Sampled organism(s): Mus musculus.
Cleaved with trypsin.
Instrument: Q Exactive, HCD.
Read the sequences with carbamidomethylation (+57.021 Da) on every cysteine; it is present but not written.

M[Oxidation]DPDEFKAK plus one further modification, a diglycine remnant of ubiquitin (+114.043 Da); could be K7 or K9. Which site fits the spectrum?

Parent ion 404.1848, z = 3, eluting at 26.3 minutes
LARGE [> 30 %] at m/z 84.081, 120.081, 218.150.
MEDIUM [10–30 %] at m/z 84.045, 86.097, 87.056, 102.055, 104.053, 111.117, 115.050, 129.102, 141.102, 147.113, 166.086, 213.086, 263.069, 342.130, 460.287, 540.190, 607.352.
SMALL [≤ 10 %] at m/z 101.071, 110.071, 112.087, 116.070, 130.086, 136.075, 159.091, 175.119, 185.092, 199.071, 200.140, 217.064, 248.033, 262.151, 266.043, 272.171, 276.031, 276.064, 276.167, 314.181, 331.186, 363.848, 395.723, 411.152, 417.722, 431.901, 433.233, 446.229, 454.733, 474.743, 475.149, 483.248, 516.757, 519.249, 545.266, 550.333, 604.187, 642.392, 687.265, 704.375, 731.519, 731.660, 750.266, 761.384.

y1+ at 147.113 and y2+ at 218.150 can be matched with the modification on K7, but not with it on K9. Assigned site K7: M[Oxidation]DPDEFK[GG]AK.

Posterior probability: 0.99
Marked peaks: 84.045: immonium E-H2O, 84.081: immonium K-NH3, 102.055: immonium E, 104.053: immonium M, 120.081: immonium F, 129.102: y1-H2O+, 130.086: y1-NH3+, 147.113: y1+, 199.071: b2-CH4SO+, 200.140: y2-H2O+, 218.150: y2+, 263.069: b2+, 342.130: internal PDE, 411.152: b4-CH4SO+, 460.287: y3+, 474.743: y7++, 475.149: b4+, 540.190: b5-CH4SO+, 604.187: b5+, 607.352: y4+, 687.265: b6-CH4SO+